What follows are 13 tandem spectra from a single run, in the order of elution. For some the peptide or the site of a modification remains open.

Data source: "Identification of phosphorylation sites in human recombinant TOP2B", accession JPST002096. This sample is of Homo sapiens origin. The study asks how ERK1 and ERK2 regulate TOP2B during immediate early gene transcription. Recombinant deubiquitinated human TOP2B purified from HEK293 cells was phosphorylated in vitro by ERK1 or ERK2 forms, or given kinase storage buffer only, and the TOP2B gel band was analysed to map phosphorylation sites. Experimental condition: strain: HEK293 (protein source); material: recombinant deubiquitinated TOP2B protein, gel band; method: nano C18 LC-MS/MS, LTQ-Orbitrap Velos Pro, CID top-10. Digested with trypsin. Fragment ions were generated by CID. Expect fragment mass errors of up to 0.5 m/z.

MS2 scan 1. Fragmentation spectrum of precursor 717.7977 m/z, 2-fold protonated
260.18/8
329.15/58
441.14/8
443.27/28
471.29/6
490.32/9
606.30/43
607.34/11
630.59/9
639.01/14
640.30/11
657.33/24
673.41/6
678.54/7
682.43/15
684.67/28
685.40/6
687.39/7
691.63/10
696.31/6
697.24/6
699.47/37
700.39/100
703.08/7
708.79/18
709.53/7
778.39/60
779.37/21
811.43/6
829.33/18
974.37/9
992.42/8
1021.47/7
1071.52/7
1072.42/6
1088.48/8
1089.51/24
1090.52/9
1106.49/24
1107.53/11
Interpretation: ASGS(-h2o)ENEGDYNPGR
P(correct): 0.35
Lower-ranked matches: ASGSE(-h2o)NEGDYNPGR, 0.30; AS(-h2o)GSENEGDYNPGR, 0.20
Too few site-determining ions to place the modification firmly.
Species: Homo sapiens
Peaks accounted for (first sequence): y3 329.15 | y4 443.27 | y5 606.30 | y5+i 607.34 | y12^2 639.01 | b7-NH3 640.30 | b7 657.33 | y13-H2O^2 673.41 | y13^2 682.43 | b8-H2O 696.31 | b8-NH3 697.24 | prec-H2O^2 708.79 | y7 778.39 | y7+i 779.37 | b9-H2O 811.43 | b9 829.33 | b10-H2O 974.37 | b10 992.42 | y9 1021.47 | b11-H2O 1088.48 | b11 1106.49 | b11+i 1107.53

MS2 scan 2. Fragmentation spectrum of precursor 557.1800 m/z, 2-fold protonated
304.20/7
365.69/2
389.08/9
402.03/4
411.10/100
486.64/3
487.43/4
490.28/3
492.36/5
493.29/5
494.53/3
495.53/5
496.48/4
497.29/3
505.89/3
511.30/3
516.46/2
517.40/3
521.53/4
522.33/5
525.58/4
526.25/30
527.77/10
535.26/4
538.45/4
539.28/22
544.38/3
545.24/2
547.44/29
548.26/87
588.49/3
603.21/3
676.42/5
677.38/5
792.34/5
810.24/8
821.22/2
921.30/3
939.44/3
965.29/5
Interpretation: EYFADMER plus an iron(III) ion in place of three protons (+52.911 Da), site not determined
P(correct): 0.90
Species: Homo sapiens
Peaks accounted for: y2 304.20 | y6^2 411.10 | b4 511.30 | prec-H2O^2 548.26 | y4 603.21 | b6 810.24 | y6 821.22 | b7-H2O 921.30 | b7 939.44

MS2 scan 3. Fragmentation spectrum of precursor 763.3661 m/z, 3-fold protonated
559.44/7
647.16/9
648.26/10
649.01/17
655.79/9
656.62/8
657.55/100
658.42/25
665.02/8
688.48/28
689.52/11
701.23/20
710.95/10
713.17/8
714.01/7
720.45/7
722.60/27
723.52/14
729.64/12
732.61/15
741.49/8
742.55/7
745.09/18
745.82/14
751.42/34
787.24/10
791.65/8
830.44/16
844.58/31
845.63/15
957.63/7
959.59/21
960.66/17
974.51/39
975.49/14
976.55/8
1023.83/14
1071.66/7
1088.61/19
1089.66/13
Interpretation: IKNEN(deam)TEGSPQ(deam)EDGVELEGLK
P(correct): 0.30
Lower-ranked matches: IKN(deam)ENTEGSPQ(deam)EDGVELEGLK, 0.30; IKN(deam)ENTEGSPQEDGVELEGLK via the M+1 peak, 0.20; IKN(deam)EN(deam)TEGSPQEDGVELEGLK, 0.20
Species: Homo sapiens
Peaks accounted for (first sequence): y5 559.44 | y12-H2O^2 649.01 | y12^2 657.55 | y6 688.48 | y6+i 689.52 | b14^2 751.42 | b7 830.44 | y8 844.58 | y8+i 845.63 | y9 959.59 | y9+i 960.66 | b9 974.51 | b9+i 975.49 | y10 1088.61 | y10+i 1089.66

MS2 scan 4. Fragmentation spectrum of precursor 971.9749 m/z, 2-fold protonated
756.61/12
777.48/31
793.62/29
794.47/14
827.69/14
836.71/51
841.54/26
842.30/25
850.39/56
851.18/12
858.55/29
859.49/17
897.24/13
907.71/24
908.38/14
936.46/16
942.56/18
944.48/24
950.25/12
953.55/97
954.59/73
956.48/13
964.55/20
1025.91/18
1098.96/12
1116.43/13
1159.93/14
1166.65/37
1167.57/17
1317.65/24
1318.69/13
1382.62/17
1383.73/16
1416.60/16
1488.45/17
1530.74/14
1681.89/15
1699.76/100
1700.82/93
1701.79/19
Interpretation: unidentified

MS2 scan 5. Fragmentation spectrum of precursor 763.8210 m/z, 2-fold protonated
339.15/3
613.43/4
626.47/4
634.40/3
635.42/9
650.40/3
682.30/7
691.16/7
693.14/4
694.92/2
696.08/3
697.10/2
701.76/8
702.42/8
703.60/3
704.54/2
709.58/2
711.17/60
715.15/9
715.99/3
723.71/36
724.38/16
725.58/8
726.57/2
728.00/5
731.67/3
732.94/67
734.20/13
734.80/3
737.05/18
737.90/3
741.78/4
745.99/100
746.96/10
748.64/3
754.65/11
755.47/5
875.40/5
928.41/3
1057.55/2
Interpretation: EQVLEPMLNGTDK, carrying an iron(III) ion in place of three protons (+52.911 Da) at an undetermined site
P(correct): 0.35
Peaks accounted for: b3-H2O 339.15 | b5-H2O 634.40 | y11^2 or b5-NH3 635.42 | prec-H2O^2 754.65 | y8 875.40 | y9 1057.55

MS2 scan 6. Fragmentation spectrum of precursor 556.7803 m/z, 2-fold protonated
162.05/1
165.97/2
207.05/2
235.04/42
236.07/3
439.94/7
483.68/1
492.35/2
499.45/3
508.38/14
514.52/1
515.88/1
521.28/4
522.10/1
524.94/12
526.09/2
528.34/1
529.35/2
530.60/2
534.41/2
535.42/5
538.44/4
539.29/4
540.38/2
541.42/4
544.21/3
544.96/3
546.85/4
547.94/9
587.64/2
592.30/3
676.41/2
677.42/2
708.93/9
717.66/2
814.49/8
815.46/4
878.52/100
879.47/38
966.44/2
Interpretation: PHPM(ox)LPNYK
P(correct): 0.95
Species: Homo sapiens
Peaks accounted for: a2 207.05 | b2 235.04 | y7^2 439.94 | y8^2 508.38 | y4 521.28 | y4+i 522.10 | prec-H2O^2 547.94 | b5 592.30 | y7 878.52 | y7+i 879.47 | b8 966.44

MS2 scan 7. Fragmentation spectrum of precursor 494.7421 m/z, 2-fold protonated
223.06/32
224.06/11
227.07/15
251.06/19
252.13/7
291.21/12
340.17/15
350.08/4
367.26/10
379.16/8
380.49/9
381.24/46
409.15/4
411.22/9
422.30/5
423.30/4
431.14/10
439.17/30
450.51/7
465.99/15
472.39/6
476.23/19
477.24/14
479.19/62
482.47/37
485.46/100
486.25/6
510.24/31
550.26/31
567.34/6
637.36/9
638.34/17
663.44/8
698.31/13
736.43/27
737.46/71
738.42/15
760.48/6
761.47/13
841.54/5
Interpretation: ED(-h2o)VLAGMSGK
P(correct): 0.55
Lower-ranked matches: E(-h2o)DVLAGMSGK, 0.30
Too few site-determining ions to place the modification firmly.
Species: Homo sapiens
Peaks accounted for (first sequence): b2 227.07 | y3 291.21 | a4 411.22 | y4 422.30 | b4 439.17 | y5 479.19 | prec-H2O^2 485.46 | b5 510.24 | y6 550.26 | b6 567.34 | y7 663.44 | b7 698.31 | y9-H2O 841.54

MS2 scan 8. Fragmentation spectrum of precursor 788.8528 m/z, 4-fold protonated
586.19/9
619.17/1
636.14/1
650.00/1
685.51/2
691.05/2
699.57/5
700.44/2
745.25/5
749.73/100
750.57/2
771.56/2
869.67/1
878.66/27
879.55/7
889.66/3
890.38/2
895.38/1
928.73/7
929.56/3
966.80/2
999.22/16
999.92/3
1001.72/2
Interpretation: ASPITNDGEDEFVPSDGLDKDEYTFSPGK with a sodium ion in place of a proton (+21.982 Da); the site is not settled
P(correct): 0.40
Peaks accounted for: y16^3 586.19 | b7 699.57 | b7+i 700.44 | y20^3 749.73 | y16^2 878.66 | y26^3 966.80 | y27^3 999.22

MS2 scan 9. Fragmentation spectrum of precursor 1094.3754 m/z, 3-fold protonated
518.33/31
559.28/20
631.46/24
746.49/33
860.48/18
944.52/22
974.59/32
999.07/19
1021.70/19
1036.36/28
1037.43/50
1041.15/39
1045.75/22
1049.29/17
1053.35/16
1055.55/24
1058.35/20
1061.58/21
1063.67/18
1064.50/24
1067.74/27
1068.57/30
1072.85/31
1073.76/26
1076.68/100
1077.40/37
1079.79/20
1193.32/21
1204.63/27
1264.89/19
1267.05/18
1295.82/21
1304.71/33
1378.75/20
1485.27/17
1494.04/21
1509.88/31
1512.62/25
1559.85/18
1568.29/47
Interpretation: YTFDFSEEEDDDADDDDDDNNDLEELK with an iron(III) ion in place of three protons (+52.911 Da) (unlocalised)
P(correct): 0.40
Peaks accounted for: y4 518.33 | y5 631.46 | y6 746.49 | y7 860.48 | y8 974.59 | y18^2 1067.74 | y10 1204.63 | y22^2 1304.71 | y26^2 1559.85 | b26^2 1568.29

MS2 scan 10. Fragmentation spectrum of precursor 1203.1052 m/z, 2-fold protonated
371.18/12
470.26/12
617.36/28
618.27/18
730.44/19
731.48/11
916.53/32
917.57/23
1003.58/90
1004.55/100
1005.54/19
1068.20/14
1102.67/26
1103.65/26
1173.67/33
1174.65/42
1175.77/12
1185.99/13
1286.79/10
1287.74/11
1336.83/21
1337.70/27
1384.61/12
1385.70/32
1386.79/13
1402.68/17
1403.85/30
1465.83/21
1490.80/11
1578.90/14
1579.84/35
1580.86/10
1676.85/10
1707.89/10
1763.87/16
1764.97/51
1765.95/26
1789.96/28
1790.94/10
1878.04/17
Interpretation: GTIQELGQNQYAVSGEIFVVD(-h2o)R
P(correct): 0.85
Species: Homo sapiens
Peaks accounted for: y3 371.18 | y4 470.26 | y5 617.36 | y6 730.44 | y6+i 731.48 | y8 916.53 | y8+i 917.57 | y9 1003.58 | y10 1102.67 | y11 1173.67 | y21^2 1174.65 | y12 1336.83 | b13-NH3 1385.70 | b13-NH3+i 1386.79 | b13 1402.68 | y14 1578.90 | y16 1763.87

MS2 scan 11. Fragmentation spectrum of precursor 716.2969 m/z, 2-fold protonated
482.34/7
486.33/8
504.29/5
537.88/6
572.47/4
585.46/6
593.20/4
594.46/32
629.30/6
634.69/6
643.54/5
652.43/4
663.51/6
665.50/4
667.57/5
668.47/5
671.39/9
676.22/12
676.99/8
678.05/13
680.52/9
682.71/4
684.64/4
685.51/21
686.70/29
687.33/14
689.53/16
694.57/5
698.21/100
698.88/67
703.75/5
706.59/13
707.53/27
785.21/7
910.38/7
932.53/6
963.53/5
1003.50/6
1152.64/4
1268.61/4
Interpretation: EDLAAFVEELDK with an iron(III) ion in place of three protons (+52.911 Da) (unlocalised)
P(correct): 0.90
Species: Homo sapiens
Peaks accounted for: b5-H2O 482.34 | y4-H2O 486.33 | y4 504.29 | y9^2 537.88 | y10^2 594.46 | b6-H2O 629.30 | prec-H2O^2 707.53 | b8-H2O 910.38 | y7 932.53 | y8 1003.50 | b10-H2O 1152.64

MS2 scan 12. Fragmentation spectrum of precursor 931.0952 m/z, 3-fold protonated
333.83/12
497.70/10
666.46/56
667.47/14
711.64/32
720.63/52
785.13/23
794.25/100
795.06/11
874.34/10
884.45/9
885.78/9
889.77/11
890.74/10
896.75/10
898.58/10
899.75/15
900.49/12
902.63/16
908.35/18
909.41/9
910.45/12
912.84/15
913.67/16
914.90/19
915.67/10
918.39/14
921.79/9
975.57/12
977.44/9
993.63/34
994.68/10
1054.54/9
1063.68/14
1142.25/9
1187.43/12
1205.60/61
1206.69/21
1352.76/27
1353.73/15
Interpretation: T(-h2o)SFDQDSDVDIFPSDFPTEPPSLPR
P(correct): 0.10
Lower-ranked matches: TSFD(-h2o)QDSDVDIFPSDFPTEPPSLPR, 0.05; TSFDQD(-h2o)SDVDIFPSDFPTEPPSLPR, 0.05; TSFDQDSD(-h2o)VDIFPSDFPTEPPSLPR, 0.05
Too few site-determining ions to place the modification firmly.
Peaks accounted for (first sequence): y6^2 333.83 | y6 666.46 | y6+i 667.47 | y13-H2O^2 711.64 | y13^2 720.63 | y14-H2O^2 785.13 | y14^2 794.25 | y8 896.75 | y16^2 908.35 | y9-H2O 975.57 | b9 977.44 | y9 993.63 | y9+i 994.68 | b19-H2O^2 1054.54 | b19^2 1063.68 | b11-H2O 1187.43 | b11 1205.60 | b11+i 1206.69 | b12 1352.76 | b12+i 1353.73

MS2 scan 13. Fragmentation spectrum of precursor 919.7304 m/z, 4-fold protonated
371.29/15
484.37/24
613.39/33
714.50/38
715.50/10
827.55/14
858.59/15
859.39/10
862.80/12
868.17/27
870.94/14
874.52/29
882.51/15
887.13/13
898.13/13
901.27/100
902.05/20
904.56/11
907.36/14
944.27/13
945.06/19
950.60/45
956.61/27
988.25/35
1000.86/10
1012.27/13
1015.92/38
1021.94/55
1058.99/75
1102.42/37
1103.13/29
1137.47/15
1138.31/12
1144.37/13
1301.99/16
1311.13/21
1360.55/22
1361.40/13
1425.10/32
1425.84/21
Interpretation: GTIQELGQNQYAVSGEIFVVDRN(deam)TVEITELPVR
P(correct): 0.55
Lower-ranked matches: GTIQELGQN(deam)QYAVSGEIFVVDRNTVEITELPVR, 0.05; GTIQELGQNQ(deam)YAVSGEIFVVDRNTVEITELPVR, 0.05; GTIQELGQNQYAVSGEIFVVDRNTVEITELPVR via the M+1 peak, 0.05
Peaks accounted for (first sequence): y3 371.29 | y4 484.37 | y5 613.39 | y6 714.50 | y6+i 715.50 | y7 827.55 | y15^2 870.94 | y25^3 950.60 | y8 956.61 | y27^3 1012.27 | y20^2 1137.47 | b24^2 1311.13 | b25^2 1360.55 | b26^2 or y25^2 1425.10